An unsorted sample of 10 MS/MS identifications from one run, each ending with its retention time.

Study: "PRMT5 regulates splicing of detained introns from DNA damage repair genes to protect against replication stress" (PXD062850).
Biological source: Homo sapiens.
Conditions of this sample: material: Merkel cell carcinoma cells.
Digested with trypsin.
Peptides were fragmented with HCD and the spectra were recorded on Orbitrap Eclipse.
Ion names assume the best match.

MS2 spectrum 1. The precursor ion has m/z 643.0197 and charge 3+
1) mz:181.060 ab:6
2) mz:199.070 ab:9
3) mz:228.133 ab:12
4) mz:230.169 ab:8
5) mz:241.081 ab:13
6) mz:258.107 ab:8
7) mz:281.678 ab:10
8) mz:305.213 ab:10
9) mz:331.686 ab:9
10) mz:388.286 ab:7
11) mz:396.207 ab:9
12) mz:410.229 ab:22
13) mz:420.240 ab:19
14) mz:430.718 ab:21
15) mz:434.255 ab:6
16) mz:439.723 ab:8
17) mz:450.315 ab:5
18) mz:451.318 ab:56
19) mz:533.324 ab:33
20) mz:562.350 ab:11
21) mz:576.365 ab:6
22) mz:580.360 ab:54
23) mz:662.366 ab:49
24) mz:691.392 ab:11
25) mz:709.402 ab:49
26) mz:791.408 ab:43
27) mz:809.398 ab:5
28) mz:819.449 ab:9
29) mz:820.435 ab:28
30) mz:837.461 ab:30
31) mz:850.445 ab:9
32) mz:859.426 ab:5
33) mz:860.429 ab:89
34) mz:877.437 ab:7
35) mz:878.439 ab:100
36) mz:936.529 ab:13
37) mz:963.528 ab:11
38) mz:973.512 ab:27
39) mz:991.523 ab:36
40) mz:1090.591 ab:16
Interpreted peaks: y1 +K(tmtpro) (451.318); y2 +E (580.360); y3 +E (709.402); y4 +Q (837.461); y5 +V (936.529); b1 +(tmtpro)-D (420.240); b2 +L (533.324); b3 +E (662.366); b4 +E (791.408); b5 +S (878.439); b6 +I (991.523); b7 +V (1090.591); y2-H2O (562.350); y2-H2O++ (281.678); y3-H2O (691.392); y4-H2O (819.449); y4-NH3 (820.435); y4-H2O++ (410.229); b5-H2O (860.429); b6-H2O (973.512); a5 (850.445); a6 (963.528); int(VQ) (228.133); int(QE) (258.107); intact tag (305.213)
Ranked matches:
#1 (tmtpro)-DLEESIVQEEK(tmtpro) (firm, 99%)
Recorded at 29.8 min

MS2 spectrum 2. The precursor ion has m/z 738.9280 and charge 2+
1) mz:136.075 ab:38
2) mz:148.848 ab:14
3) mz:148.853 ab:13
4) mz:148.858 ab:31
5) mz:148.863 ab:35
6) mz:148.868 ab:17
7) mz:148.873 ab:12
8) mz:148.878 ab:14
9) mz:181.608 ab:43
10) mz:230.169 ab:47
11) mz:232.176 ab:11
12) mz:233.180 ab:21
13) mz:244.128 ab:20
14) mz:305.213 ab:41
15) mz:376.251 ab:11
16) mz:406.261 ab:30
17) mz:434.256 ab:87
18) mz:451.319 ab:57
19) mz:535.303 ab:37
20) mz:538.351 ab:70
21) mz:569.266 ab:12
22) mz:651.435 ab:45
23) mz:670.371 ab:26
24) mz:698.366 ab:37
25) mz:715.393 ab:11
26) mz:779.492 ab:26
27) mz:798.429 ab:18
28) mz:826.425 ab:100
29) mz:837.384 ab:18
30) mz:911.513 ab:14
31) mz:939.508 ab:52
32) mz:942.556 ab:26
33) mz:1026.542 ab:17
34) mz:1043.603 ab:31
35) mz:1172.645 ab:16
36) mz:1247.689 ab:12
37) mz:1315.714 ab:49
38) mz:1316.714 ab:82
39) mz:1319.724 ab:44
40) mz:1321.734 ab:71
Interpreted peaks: y1 +K(tmtpro) (451.319); y2 +S (538.351); y3 +L (651.435); y4 +Q (779.492); y5 +Y (942.556); y6 +T (1043.603); b1 +(tmtpro)-E (434.256); b2 +T (535.303); b3 +Y (698.366); b4 +Q (826.425); b5 +L (939.508); b6 +S (1026.542); a1 (406.261); a3 (670.371); a4 (798.429); a5 (911.513); Y immonium (136.075); intact tag (305.213)
Ranked matches:
#1 (tmtpro)-ETYQLSK(tmtpro) (firm, 99%)
Recorded at 12.7 min

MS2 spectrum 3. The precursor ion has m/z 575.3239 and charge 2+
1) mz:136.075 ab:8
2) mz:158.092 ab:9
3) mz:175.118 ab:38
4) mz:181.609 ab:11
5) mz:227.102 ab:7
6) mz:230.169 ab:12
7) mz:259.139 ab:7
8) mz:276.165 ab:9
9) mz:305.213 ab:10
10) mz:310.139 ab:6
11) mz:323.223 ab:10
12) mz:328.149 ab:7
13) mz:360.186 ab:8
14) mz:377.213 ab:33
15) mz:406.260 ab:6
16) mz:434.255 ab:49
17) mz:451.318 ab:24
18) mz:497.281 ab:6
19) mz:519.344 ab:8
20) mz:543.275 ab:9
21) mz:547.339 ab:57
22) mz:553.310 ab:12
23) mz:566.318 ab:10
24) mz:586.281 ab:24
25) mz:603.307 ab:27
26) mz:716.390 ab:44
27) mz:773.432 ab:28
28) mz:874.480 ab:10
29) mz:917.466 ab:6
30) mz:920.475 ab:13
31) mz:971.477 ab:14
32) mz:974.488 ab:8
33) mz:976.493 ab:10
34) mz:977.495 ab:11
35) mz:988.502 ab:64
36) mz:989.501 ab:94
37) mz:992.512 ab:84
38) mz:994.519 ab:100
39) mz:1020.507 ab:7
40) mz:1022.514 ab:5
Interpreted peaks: y1 +R (175.118); y2 +T (276.165); y3 +T (377.213); y5 +PE (603.307); y6 +I (716.390); b1 +(tmtpro)-E (434.255); b2 +I (547.339); b4 +PE (773.432); b5 +T (874.480); y1-NH3 (158.092); y2-NH3 (259.139); y3-NH3 (360.186); y5-NH3 (586.281); a1 (406.260); a2 (519.344); precursor-H2O++ (566.318); int(PE) (227.102); int(PET-H2O) (310.139); int(PET) (328.149); intact tag (305.213)
Ranked matches:
#1 (tmtpro)-EIPETTR (firm, 99%)
Recorded at 8.6 min

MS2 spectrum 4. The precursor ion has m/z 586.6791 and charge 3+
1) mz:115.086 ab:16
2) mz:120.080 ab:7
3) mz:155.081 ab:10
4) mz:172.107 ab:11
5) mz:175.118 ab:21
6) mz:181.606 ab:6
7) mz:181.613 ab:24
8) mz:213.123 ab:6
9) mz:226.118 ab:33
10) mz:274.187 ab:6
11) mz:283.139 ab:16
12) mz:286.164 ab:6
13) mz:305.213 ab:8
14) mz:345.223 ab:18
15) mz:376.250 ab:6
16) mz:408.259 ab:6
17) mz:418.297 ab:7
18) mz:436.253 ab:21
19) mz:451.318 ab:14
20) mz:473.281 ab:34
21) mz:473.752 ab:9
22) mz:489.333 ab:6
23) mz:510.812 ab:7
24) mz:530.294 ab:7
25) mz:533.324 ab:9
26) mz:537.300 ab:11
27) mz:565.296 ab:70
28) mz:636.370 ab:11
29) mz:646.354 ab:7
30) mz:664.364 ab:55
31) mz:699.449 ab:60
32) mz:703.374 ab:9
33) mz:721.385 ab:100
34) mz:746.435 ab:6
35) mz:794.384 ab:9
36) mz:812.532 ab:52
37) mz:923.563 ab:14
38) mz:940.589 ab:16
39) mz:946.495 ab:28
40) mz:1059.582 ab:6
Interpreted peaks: y1 +R (175.118); y2 +V (274.187); y3 +A (345.223); y4 +Q (473.281); y6 +LL (699.449); y7 +L (812.532); y8 +Q (940.589); b1 +(tmtpro)-M (436.253); b2 +E (565.296); b3 +V (664.364); b4 +G (721.385); b6 +PQ (946.495); b7 +L (1059.582); y8-NH3 (923.563); y9-NH3++ (510.812); b3-H2O (646.354); b4-H2O (703.374); a1 (408.259); a2 (537.300); a3 (636.370); int(GP) (155.081); int(PQ) (226.118); int(GPQ) (283.139); intact tag (305.213)
Ranked matches:
#1 (tmtpro)-MEVGPQLLLQAVR (firm, 99%)
Recorded at 76.2 min

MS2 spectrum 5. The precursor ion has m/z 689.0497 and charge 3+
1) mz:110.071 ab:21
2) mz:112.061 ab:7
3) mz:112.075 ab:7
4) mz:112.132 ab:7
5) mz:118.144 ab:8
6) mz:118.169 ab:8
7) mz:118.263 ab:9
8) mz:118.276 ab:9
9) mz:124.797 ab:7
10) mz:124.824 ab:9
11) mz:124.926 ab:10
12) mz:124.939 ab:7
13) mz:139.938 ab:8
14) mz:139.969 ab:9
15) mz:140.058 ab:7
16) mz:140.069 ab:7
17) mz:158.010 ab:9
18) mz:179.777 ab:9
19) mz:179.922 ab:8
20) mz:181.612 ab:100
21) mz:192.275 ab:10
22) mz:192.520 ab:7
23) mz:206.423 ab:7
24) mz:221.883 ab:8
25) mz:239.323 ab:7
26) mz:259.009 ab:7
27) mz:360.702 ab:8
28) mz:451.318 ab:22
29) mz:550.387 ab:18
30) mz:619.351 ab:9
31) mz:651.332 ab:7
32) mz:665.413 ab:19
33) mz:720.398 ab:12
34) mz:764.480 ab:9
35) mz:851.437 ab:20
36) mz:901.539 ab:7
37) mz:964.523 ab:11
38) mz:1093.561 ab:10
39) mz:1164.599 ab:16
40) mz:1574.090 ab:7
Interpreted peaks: y1 +K(tmtpro) (451.318); y2 +V (550.387); y3 +D (665.413); y4 +V (764.480); y5 +H (901.539); b2 +(tmtpro)-WQ (619.351); b3 +T (720.398); b4 +M (851.437); b5 +I (964.523); b6 +E (1093.561); b7 +A (1164.599); b8++ +H (651.332); H immonium (110.071)
Ranked matches:
#1 (tmtpro)-WQTMIEAHVDVK(tmtpro) (firm, 99%)
Recorded at 48.7 min

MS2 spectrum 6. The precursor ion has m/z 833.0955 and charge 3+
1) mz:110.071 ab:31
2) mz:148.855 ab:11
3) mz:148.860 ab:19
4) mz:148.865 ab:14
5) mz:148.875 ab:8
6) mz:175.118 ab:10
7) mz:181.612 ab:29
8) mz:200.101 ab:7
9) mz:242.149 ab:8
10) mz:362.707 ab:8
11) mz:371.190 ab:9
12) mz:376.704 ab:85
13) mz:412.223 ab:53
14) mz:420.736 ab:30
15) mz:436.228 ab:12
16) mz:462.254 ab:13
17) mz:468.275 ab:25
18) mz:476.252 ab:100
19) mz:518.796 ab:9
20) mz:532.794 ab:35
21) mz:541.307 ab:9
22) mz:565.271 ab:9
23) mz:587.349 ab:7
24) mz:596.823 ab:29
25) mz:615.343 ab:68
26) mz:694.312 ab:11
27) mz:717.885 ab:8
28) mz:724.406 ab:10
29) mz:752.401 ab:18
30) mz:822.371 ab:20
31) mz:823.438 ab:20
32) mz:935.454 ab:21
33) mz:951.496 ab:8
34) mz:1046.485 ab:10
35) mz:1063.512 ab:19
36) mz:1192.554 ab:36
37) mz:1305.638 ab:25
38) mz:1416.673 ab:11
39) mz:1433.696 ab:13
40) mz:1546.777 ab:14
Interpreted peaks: y1 +R (175.118); y3 +NF (436.228); y4 +E (565.271); y5 +E (694.312); y6 +Q (822.371); y7 +L (935.454); y8 +Q (1063.512); y9 +E (1192.554); y10 +L (1305.638); y11 +Q (1433.696); y12 +L (1546.777); b1 +(tmtpro)-Y (468.275); b2 +F (615.343); b3 +H (752.401); b3++ (376.704); b4 +A (823.438); b4++ (412.223); b5 +Q (951.496); b5++ (476.252); b6++ +L (532.794); b7++ +Q (596.823); b9++ +LE (717.885); y8-NH3 (1046.485); y11-NH3 (1416.673); a2 (587.349); a3 (724.406); int(AQ) (200.101); int(QL) (242.149); int(QLE) (371.190); H immonium (110.071)
Ranked matches:
#1 (tmtpro)-YFHAQLQLEQLQEENFR (firm, 99%)
Recorded at 49.7 min

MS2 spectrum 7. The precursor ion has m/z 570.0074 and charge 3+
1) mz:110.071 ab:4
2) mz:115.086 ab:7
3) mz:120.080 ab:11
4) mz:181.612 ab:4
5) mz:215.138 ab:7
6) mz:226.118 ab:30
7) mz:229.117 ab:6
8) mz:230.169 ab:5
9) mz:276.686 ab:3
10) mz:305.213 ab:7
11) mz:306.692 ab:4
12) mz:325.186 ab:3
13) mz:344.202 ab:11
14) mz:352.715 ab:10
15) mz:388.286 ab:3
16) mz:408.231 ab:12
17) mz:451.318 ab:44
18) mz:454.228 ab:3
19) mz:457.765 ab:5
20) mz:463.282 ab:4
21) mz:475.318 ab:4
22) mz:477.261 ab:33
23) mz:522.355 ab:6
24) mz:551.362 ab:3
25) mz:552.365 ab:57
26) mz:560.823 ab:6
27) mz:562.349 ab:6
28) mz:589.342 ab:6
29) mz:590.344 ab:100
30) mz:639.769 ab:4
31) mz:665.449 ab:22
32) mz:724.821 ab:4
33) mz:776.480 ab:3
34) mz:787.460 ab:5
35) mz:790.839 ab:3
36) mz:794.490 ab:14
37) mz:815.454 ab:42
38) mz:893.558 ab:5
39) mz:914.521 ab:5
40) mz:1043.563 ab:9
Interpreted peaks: y1 +K(tmtpro) (451.318); y2 +T (552.365); y2++ (276.686); y3 +I (665.449); y4 +E (794.490); y5 +V (893.558); b2 +(tmtpro)-GD (477.261); b3 +L (590.344); b5 +PQ (815.454); b6 +V (914.521); b7 +E (1043.563); y4-H2O (776.480); a3 (562.349); a5 (787.460); int(IT) (215.138); int(PQ) (226.118); int(DL) (229.117); int(PQV) (325.186); int(DLPQ) (454.228); intact tag (305.213)
Ranked matches:
#1 (tmtpro)-GDLPQVEITK(tmtpro) (firm, 99%)
Recorded at 33.8 min

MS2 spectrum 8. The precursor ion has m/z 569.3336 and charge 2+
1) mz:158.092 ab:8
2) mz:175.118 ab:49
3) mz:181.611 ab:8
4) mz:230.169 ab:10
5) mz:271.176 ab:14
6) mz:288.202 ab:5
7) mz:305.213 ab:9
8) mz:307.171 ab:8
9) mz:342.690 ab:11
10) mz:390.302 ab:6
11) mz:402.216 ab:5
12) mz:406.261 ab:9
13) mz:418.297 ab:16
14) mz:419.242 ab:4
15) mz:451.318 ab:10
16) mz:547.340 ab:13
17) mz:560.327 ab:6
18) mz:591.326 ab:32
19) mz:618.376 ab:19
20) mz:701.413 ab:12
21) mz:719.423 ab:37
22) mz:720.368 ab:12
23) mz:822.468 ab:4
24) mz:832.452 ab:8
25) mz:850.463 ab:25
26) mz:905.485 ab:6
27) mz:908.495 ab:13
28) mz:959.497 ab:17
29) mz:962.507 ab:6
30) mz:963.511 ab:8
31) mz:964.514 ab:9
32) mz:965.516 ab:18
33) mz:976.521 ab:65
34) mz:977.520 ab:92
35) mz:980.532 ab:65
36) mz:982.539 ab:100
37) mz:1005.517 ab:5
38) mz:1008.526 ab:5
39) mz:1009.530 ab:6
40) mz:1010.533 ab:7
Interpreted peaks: y1 +R (175.118); y2 +L (288.202); y3 +M (419.242); y5 +AT (591.326); y6 +E (720.368); b1 +(tmtpro)-L (418.297); b2 +E (547.340); b3 +A (618.376); b4 +T (719.423); b5 +M (850.463); y1-NH3 (158.092); y2-NH3 (271.176); y3-NH3 (402.216); b4-H2O (701.413); b5-H2O (832.452); a1 (390.302); a5 (822.468); precursor-H2O++ (560.327); intact tag (305.213)
Ranked matches:
#1 (tmtpro)-LEATMLR (firm, 99%)
Recorded at 23.5 min

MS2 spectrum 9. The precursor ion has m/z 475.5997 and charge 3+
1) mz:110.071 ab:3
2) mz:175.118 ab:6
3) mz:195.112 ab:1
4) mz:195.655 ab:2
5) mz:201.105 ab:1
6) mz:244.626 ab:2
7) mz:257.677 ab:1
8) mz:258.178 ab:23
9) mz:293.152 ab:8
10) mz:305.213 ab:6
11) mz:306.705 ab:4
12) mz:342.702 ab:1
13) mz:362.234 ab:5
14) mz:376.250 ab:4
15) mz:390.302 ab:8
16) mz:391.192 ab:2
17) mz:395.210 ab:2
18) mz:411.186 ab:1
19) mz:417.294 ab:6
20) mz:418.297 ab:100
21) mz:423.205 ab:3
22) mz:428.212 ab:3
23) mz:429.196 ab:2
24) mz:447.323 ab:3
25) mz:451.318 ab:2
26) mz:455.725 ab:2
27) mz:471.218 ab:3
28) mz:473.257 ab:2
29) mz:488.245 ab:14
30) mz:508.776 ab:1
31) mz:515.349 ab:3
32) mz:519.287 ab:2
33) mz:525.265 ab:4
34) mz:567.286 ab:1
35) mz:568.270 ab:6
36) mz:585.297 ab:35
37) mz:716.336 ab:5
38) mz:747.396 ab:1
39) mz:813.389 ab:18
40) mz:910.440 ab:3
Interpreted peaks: y1 +R (175.118); y3 +SE (391.192); y4 +P (488.245); y4++ (244.626); y5 +P (585.297); y5++ (293.152); y6 +M (716.336); y7 +P (813.389); y8 +P (910.440); y8++ (455.725); b1 +(tmtpro)-L (418.297); b2 +P (515.349); y4-NH3 (471.218); y5-H2O (567.286); y5-NH3 (568.270); a1 (390.302); int(PP) (195.112); int(PPSE) (411.186); int(PPPM) (423.205); intact tag (305.213)
Ranked matches:
#1 (tmtpro)-LPPPMPPSER (firm, 99%)
Recorded at 18.1 min

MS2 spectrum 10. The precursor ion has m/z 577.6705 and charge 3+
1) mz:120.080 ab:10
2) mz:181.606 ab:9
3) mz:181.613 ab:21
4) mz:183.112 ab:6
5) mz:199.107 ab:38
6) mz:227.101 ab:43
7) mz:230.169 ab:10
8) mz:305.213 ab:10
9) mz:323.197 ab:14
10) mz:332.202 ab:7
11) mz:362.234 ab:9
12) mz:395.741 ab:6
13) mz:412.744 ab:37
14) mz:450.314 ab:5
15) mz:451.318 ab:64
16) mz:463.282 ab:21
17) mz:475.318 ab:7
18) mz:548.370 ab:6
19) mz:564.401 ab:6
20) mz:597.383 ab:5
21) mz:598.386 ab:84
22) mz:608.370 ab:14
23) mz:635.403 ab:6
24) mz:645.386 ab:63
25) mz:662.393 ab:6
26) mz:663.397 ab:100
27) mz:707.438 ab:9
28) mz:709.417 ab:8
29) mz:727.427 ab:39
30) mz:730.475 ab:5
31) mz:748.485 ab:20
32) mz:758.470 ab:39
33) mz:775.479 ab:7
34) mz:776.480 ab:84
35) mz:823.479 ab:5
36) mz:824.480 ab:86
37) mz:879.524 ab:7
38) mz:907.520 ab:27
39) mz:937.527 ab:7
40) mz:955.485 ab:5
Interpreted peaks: y1 +K(tmtpro) (451.318); y2 +F (598.386); y3 +E (727.427); y4 +P (824.480); y4++ (412.744); b1 +(tmtpro)-G (362.234); b2 +T (463.282); b4 +LS (663.397); b5 +L (776.480); b6 +M (907.520); y3-H2O (709.417); b4-H2O (645.386); b5-H2O (758.470); a3 (548.370); a4 (635.403); a5 (748.485); a6 (879.524); int(PE-CO) (199.107); int(PE) (227.101); F immonium (120.080); intact tag (305.213)
Ranked matches:
#1 (tmtpro)-GTLSLMPEFK(tmtpro) (firm, 99%)
Recorded at 59.4 min